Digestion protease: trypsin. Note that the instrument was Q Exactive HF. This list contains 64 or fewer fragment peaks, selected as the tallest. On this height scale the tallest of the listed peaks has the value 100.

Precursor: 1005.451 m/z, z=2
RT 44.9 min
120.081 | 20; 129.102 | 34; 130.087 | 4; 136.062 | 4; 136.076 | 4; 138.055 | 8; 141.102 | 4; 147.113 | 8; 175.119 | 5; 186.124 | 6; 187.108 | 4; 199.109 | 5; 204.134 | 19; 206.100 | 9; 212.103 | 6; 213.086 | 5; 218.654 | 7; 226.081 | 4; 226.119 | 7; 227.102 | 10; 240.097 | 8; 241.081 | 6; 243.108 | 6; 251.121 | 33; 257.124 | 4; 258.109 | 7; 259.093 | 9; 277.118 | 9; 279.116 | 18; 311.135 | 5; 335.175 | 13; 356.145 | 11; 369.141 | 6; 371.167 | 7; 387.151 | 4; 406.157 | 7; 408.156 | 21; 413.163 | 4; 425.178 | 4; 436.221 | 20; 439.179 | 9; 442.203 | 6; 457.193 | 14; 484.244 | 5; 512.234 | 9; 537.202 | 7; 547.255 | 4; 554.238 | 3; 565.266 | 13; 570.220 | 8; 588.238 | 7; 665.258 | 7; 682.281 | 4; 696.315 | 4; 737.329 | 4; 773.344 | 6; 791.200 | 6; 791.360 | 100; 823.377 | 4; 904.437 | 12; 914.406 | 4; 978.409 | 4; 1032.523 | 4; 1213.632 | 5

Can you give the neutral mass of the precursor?
2008.887 Da, calculated as (m/z − 1.00728) × 2.

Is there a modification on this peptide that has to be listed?
No, there is none to report.

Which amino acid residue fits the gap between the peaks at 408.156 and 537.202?
The two peaks differ by 129.046; this matches glutamate (E), residue mass 129.043.

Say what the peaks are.
y1 +K (147.113), y2 +G (204.134), y3 +M (335.175), y4 +T (436.221), y5 +E (565.266), y7 +PE (791.360), y8 +I (904.437), b2 +MF (279.116), b3 +E (408.156), b4 +E (537.202), b5 +Q (665.258), b8 +ANQ (978.409), y1-H2O (129.102), y1-NH3 (130.087), y2-H2O (186.124), y2-NH3 (187.108), y5-H2O (547.255), y7-H2O (773.344), a2 (251.121), int PE-CO (199.109), int PE (227.102), int EQ-H2O (240.097), int EE-H2O (241.081), int NQ (243.108), int QQ (257.124), int EQ (258.109), int EE (259.093), int FE (277.118), int PEE (356.145), int EEQ-H2O (369.141), int NQQ (371.167), int EEQ (387.151), int QANQ (442.203), int PEET (457.193), int PEETM (588.238), F immonium (120.081)

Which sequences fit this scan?
  MFEEQANQQIPEETMGK (prob. 99%)

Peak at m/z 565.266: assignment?
m/z 565.266 is labelled y5, which refers to the last 5 residues (ETMGK), charge 1+.

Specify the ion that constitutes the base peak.
The peak at m/z 791.360 comes from y7, that is, the last 7 residues (PEETMGK), charge 1+.